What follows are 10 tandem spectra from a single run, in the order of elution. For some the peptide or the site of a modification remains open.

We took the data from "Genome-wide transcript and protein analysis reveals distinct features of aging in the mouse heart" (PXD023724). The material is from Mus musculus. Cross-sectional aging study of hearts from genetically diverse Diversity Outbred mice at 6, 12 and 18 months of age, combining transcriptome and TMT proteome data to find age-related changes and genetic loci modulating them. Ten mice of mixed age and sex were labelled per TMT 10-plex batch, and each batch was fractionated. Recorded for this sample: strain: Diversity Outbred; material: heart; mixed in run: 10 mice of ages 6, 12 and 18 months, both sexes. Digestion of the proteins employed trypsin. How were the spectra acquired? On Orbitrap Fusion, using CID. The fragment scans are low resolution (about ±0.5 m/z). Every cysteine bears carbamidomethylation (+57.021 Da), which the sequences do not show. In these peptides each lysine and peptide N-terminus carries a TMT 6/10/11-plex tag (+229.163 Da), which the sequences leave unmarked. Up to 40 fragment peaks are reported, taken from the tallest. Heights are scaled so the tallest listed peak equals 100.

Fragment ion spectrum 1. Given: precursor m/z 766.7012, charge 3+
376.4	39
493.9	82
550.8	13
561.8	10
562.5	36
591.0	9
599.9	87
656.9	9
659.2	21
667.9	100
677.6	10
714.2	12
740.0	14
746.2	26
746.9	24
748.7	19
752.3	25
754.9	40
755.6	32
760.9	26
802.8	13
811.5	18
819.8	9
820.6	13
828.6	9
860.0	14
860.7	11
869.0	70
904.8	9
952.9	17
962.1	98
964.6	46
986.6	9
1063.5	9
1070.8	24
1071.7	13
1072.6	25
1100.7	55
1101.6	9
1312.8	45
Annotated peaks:
376.4 y1
493.9 y7²⁺
562.5 y3
656.9 b9²⁺
677.6 y4
760.9 parent-H2O³⁺
802.8 b12-H2O²⁺
811.5 b12²⁺ or y5-NH3
828.6 y5 or y13²⁺
860.0 b13-H2O²⁺
869.0 b13²⁺
904.8 b14²⁺
952.9 b15-H2O²⁺
962.1 b15²⁺
986.6 y7
1072.6 a7
1100.7 b7
1312.8 b9
Putative IDs:
1. QREEQAEPDGTEDADK with a sodium ion in place of a proton (+21.982 Da) (unlocalised) - 90%

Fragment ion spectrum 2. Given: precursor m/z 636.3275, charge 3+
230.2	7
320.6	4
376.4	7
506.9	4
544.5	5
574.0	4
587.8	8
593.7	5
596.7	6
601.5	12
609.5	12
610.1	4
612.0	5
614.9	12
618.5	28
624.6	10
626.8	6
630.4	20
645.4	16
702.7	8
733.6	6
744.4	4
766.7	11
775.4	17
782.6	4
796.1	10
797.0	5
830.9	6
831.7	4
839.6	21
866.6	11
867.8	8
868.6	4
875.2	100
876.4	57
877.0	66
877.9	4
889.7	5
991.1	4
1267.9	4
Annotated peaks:
376.4 y1
506.9 y6²⁺
587.8 b8²⁺
601.5 y3-NH3
618.5 y3
630.4 parent-H2O³⁺
645.4 b9²⁺
702.7 b10²⁺
733.6 y4
766.7 b11²⁺
782.6 b5
796.1 y11²⁺
866.6 y5-H2O
Putative IDs:
1. SGFFNLQEDNQK + a sodium ion in place of a proton (+21.982 Da) (site open) - 90%

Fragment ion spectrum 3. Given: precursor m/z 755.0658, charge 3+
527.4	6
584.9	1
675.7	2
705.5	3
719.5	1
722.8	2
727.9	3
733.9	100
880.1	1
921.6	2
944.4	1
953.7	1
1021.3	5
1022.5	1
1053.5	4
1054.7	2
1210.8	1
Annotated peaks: no assignments
Putative IDs: no peptide assigned

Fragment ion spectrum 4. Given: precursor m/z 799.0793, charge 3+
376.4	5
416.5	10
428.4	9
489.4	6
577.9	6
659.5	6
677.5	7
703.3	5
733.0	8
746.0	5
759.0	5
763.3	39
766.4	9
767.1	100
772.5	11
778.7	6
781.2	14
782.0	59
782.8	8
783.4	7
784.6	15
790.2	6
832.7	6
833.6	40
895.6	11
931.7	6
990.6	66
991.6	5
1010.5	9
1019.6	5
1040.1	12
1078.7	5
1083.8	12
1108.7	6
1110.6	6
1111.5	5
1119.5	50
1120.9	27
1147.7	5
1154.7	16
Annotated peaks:
376.4 y1
416.5 b2
577.9 y9²⁺
677.5 y4
733.0 y11²⁺
782.0 b12²⁺
832.7 b6
833.6 y6
895.6 b15²⁺
931.7 b7
990.6 y16²⁺
1010.5 b17²⁺
1040.1 y17²⁺
1078.7 b8
1154.7 y9
Putative IDs:
1. SVPMSTVFYPSDGVATEK with a sodium ion in place of a proton (+21.982 Da) (unlocalised) - 90%

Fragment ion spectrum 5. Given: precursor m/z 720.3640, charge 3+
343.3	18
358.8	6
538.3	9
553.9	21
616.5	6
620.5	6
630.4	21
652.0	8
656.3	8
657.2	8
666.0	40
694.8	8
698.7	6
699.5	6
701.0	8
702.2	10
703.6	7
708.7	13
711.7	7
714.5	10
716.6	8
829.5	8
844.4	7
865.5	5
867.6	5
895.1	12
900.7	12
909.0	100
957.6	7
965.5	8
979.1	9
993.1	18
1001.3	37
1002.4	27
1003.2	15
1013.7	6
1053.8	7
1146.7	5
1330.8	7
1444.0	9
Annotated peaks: no assignments
Putative IDs: no reliable match

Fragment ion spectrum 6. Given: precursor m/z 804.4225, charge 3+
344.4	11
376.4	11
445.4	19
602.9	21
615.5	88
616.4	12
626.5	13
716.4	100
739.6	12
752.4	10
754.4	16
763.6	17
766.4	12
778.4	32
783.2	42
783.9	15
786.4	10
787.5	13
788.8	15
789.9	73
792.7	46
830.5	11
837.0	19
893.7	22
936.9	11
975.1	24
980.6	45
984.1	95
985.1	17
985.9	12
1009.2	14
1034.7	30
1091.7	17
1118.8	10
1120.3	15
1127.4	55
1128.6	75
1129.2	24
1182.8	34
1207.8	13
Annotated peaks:
376.4 y1
445.4 b2 or y2-H2O
602.9 b9²⁺
626.5 y3
716.4 y10²⁺
739.6 y4
752.4 b5
754.4 b12-H2O²⁺
763.6 b12²⁺
830.5 y12²⁺
837.0 b13²⁺
893.7 b14²⁺
975.1 b15²⁺ or y15-H2O²⁺
980.6 b7
984.1 y15²⁺
1034.7 y16²⁺
1207.8 y8
Putative IDs:
1. NTPPILDSDGTYFLYSK and a sodium ion in place of a proton (+21.982 Da), position not fixed by the fragments - 90%

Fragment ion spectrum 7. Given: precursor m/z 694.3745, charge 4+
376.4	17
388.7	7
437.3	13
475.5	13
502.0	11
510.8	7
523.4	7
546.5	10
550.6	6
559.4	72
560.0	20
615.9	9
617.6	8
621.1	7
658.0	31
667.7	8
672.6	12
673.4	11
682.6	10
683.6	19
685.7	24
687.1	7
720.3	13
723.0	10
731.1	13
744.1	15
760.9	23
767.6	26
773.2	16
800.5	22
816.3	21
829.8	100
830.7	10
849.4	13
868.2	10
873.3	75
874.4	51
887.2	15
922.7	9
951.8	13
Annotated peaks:
376.4 y1
437.3 b5²⁺
475.5 y2
502.0 b6²⁺
546.5 y3
559.4 b7²⁺
615.9 b8²⁺
617.6 y4
773.2 y12²⁺
816.3 y19³⁺
829.8 y13²⁺
873.3 b5
874.4 b5 iso1
887.2 y14²⁺
951.8 y15²⁺
Putative IDs:
1. VWSRDEDITEYQSILAAAVK with a sodium ion in place of a proton (+21.982 Da); the site is not settled - 90%

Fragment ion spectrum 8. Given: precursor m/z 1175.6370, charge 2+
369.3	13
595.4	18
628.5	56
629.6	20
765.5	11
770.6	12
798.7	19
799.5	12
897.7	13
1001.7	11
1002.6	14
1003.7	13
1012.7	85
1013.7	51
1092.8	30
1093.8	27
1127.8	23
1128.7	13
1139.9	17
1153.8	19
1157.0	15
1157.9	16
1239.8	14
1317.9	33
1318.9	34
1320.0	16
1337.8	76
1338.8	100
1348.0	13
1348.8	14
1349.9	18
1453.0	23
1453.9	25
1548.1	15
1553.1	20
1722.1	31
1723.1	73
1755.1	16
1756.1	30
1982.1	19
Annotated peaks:
369.3 y3
595.4 y5
628.5 b4
629.6 b4 iso1
765.5 y7
770.6 a6
798.7 b6
897.7 b7
1012.7 b8
1013.7 b8 iso1
1092.8 y10
1139.9 b10-NH3
1157.0 b10
1239.8 b11-H2O
1337.8 y13
1453.0 y14
1453.9 y14 iso1
1722.1 y17
1755.1 b16
Putative IDs:
1. GLLDGLVN(deam)GSTPMVGIPEPPR with an M+1 precursor - 70%

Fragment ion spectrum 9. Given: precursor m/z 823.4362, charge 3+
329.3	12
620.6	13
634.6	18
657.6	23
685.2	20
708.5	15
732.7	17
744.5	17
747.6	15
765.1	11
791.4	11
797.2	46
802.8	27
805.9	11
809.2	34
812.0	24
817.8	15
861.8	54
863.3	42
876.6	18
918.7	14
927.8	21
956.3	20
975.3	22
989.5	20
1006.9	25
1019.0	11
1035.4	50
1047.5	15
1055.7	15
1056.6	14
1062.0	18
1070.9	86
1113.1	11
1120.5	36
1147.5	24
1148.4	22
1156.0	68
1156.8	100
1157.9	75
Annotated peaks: no assignments
Putative IDs: unassigned

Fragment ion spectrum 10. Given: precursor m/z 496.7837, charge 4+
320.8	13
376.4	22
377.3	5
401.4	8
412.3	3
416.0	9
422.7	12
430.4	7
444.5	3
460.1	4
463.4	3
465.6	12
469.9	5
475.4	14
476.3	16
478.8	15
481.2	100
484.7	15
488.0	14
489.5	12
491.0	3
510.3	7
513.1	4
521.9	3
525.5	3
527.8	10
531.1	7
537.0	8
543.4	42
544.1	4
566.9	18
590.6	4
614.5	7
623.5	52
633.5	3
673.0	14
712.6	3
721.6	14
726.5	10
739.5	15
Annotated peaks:
376.4 y1
377.3 y1 iso1
412.3 b2-H2O
430.4 b2
489.5 y2
510.3 y6²⁺
525.5 b3-H2O
543.4 b3
566.9 y7²⁺
590.6 y3
623.5 y8²⁺
633.5 b9²⁺
673.0 y9²⁺
721.6 y10²⁺ or b5-H2O
739.5 b5
Putative IDs:
1. ISLPVILM(ox)DETLK and a calcium ion in place of two protons (+37.947 Da), position not fixed by the fragments - 90%